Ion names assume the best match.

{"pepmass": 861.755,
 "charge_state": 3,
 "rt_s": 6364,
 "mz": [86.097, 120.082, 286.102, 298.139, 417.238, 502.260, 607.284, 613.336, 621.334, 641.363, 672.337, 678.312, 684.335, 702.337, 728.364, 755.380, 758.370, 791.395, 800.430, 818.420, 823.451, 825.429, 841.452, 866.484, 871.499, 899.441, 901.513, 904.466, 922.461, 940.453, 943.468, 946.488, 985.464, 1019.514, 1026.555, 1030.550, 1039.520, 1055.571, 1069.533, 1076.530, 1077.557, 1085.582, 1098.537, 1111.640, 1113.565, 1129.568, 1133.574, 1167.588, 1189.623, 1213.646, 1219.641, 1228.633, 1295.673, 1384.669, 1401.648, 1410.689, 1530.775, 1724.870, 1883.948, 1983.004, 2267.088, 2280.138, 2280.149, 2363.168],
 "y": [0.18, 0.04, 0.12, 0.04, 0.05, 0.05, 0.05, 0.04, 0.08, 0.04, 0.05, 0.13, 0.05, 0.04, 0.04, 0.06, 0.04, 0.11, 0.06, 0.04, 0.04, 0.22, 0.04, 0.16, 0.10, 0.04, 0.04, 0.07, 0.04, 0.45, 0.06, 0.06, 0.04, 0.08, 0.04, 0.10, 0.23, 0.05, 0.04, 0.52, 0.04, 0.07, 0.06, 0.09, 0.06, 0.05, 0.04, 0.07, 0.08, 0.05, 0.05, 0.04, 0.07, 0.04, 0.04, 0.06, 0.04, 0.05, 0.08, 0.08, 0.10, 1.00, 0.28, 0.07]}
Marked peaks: 621.33 y_5 | 825.43 y_7 | 940.45 y_8 | 1039.52 y_9 | 1167.59 y_10 | 1295.67 y_11 | 1410.69 y_12 | 1883.95 y_16 | 1983.00 y_17 | 2280.14 y_20 | 2363.17 y_21-H2O | 286.10 b_3-H2O | 298.14 int. PEA | 86.10 imm. L/I | 120.08 imm. F
Best hit: DSTPEAVSC[+57.0215]LLDKQVDGFGELFR (highly likely, 90%)
Modifications: carbamidomethylation on C9 | Theoretical neutral mass: 2582.2323 Da | Explained intensity: 44% | Cleavages seen: 10 of 22 | Observed mass: 2582.243 Da | Residues whose order the peaks leave open: D1-T3, P4-A6, S8-L11, G17-F18, G19-R23

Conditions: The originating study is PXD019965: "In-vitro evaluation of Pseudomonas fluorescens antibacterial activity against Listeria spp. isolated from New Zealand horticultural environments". This one is from Pseudomonas fluorescens. Pseudomonas fluorescens isolates from an apple packhouse that inhibit Listeria on solid media were profiled by whole-cell lysate proteomics to compare secretion system proteins, especially the type VI secretion system, among strains. Four strains were analysed. The sample: material: cells; medium: BHI broth; time: 24 h growth; extract: whole-cell lysate, tryptic digest. The peptides come from proteins digested with trypsin. The experiment used TripleTOF 6600 as its mass spectrometer.